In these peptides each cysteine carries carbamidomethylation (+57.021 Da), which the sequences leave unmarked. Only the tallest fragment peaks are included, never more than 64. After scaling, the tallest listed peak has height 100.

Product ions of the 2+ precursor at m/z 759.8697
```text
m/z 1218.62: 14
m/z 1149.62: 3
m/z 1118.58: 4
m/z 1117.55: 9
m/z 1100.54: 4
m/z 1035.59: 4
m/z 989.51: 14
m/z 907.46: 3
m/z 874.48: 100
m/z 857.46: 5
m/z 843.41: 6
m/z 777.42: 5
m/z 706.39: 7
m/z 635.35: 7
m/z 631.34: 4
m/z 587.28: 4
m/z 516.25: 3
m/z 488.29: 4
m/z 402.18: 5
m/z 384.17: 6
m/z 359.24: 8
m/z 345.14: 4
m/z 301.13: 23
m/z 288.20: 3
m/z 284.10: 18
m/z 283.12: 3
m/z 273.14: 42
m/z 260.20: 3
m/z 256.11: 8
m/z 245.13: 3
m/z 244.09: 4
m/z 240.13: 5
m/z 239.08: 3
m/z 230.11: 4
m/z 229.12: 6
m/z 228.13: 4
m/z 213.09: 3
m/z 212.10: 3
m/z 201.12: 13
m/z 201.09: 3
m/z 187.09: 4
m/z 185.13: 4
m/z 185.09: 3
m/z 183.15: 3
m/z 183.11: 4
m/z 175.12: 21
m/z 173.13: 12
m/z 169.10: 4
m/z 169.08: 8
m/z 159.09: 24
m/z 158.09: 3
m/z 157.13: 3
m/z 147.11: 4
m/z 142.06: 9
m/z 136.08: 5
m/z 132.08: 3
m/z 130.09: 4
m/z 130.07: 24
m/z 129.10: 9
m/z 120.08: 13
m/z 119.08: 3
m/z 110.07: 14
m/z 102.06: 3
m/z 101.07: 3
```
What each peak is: 101.07 is Imm-Q, 102.06 is Imm-E, 120.08 is Imm-F, 157.13 is AL-28 internal, 158.09 is y1-17, 159.09 is Imm-W, 169.10 is PA internal, 175.12 is y1, 185.09 is DP-28 internal, 185.13 is AL internal, 201.09 is EA internal, 212.10 is TQ-18 internal, 213.09 is DP internal, 230.11 is TQ internal, 240.13 is PAA internal, 244.09 is QD internal, 273.14 is a2, 283.12 is b2-18, 284.10 is b2-17, 288.20 is y2, 301.13 is b2, 345.14 is TQD internal, 359.24 is y3, 384.17 is b3-18, 402.18 is b3, 488.29 is y4, 516.25 is PAAFE internal, 587.28 is PAAFEA internal, 635.35 is y5, 706.39 is y6, 777.42 is y7, 857.46 is y8-17, 874.48 is y8, 989.51 is y9, 1100.54 is y10-17, 1218.62 is y11
First choice: NWTQDPAAFEALR - 99%
PTMs: none
Chemical formula: C68H99N19O21
Mass error: -1.0 ppm
Share of listed intensity explained: 68%
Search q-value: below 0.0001
From protein: DnaJ family protein (NCU07414, Q7S1F9)
Neutral mass: 1517.725 Da
Stretches of unproven order: N1-W2

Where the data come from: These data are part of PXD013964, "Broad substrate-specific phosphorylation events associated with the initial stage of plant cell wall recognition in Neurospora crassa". Sample source (organism): Neurospora crassa. Recorded for this sample: strain: FGSC 2489; genotype: wild type; medium: Vogel's salts, pre-grown on 2% sucrose; treatment: D-galacturonic acid + L-rhamnose; dose: 1 mM each; time: 2 minute. The enzyme used for digestion was trypsin. The measurements were made on Q Exactive.